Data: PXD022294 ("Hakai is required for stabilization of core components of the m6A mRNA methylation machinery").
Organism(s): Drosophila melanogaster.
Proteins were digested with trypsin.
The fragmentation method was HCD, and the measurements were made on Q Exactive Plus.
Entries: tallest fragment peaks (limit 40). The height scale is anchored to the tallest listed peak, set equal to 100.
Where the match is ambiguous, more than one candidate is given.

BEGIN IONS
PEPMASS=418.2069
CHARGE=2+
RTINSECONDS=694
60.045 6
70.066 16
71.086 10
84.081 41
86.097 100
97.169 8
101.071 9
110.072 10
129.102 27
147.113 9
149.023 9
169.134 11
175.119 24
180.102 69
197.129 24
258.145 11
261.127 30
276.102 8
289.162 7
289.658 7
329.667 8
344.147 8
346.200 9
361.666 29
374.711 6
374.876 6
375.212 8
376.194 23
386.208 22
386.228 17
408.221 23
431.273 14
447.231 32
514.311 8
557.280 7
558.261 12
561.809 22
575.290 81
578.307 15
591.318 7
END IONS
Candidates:
  LM(ox)QASGGR [99%]
Calculated monoisotopic mass: 834.4018 Da; Intensity explained: 53%; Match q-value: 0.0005; Measured neutral mass: 834.399 Da; Order taken from the database: none
Ions assigned:
imm. S: 60.045
imm. L/I: 86.097
imm. Q: 101.071
y1: 175.119
b2-CH4SO: 197.129
b2: 261.127
internal M(ox)Q: 276.102
y3: 289.162
y7-CH4SO^2: 329.667
y7^2: 361.666
y4: 376.194
precursor-CH4SO^2: 386.208
y5: 447.231
y6-H2O: 557.280
y6-NH3: 558.261
y6: 575.290